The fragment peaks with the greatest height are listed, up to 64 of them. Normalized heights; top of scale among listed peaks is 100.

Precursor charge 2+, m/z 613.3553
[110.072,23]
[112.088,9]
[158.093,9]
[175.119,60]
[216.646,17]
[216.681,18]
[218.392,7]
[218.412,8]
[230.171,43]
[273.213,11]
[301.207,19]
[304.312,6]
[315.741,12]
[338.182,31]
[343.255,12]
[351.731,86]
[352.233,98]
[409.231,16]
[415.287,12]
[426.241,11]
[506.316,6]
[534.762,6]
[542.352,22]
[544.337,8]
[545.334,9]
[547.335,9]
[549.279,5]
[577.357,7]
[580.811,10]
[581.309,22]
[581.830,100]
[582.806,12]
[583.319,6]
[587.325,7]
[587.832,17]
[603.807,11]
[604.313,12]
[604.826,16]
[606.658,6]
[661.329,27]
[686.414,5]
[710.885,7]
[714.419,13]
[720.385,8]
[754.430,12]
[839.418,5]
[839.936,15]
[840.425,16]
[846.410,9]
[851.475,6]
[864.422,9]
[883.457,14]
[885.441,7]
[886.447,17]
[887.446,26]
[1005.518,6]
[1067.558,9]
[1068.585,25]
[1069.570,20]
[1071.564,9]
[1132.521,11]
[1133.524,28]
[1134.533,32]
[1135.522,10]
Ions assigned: y1 = 175.119, cleaved tag = 230.171, immonium H = 110.072, y7 = 883.457, b4 = 714.419, b1 = 343.255, b5²⁺ = 426.241, y1-NH3 = 158.093, immonium R-NH3 = 112.088, y6 = 720.385, b3 = 577.357, b2 = 506.316, b5 = 851.475
Possible sequences:
* [TMT6plex]-LYAHHLSR (90%)
Theoretical neutral mass: 1224.6930 Da; Error: +2.5 ppm; Explained intensity: 19%; Bonds covered: 6 of 7; Neutral mass: 1224.696 Da; Order taken from the database: L6-S7

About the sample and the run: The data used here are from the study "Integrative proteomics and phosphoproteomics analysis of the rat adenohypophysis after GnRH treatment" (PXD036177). The analysed material came from Rattus norvegicus. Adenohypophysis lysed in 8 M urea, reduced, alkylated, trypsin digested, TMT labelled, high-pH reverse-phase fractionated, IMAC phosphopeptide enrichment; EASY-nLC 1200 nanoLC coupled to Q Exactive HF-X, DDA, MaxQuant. Experimental condition: material: adenohypophysis; multiplexed conditions: negative control and GnRH (gonadorelin) treated. Digestion: trypsin. The peptide ions were fragmented by HCD.